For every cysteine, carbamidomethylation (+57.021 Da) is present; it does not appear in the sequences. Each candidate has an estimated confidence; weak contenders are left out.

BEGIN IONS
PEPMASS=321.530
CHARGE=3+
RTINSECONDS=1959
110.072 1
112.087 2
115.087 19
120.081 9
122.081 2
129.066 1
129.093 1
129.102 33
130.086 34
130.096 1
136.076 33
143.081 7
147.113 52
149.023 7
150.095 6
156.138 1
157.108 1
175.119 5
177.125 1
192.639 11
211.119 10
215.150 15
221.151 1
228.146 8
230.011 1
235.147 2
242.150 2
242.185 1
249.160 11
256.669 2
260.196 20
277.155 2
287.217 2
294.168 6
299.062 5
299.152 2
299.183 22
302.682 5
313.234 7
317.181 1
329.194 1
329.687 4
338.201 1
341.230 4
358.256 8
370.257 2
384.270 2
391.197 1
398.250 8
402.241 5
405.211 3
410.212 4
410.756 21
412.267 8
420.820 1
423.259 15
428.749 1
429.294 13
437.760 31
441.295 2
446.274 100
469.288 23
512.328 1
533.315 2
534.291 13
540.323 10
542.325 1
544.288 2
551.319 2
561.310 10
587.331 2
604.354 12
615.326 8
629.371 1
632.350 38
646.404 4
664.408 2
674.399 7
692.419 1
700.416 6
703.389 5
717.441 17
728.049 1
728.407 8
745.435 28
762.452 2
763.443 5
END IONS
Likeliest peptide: AARLQYLK (0.99)
Share of listed intensity explained: 64% | Bonds covered: 7 of 7 | From protein: Arf-GAP with dual PH domain-containing protein 2 (ADAP2, Q9NPF8) | Position in protein: 230-237
Ion assignments: y1 (147.113) | y2 (260.196) | y3 (423.259) | y4 (551.319) | y5 (664.408) | y6^2 (410.756) | y7^2 (446.274) | b2 (143.081) | b3 (299.183) | b3^2 (150.095) | b4 (412.267) | b5 (540.323) | b6 (703.389) | y1-18 (129.102) | y1-17 (130.086) | y2-18 (242.185) | y4-17 (534.291) | y6-17^2 (402.241) | y7-17^2 (437.760) | a2 (115.087) | a4 (384.270) | a5 (512.328) | internal AR (228.146) | internal LQ (242.150) | internal YL-28 (249.160) | internal YL (277.155) | internal ARL (341.230) | internal RLQ (398.250) | internal LQY (405.211) | internal ARLQ (469.288) | internal RLQY (561.310) | Imm-R-17 (112.087) | Imm-Y (136.076)

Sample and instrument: Species of origin: Homo sapiens. Proteins were cut into peptides with trypsin. Dissociation method: HCD.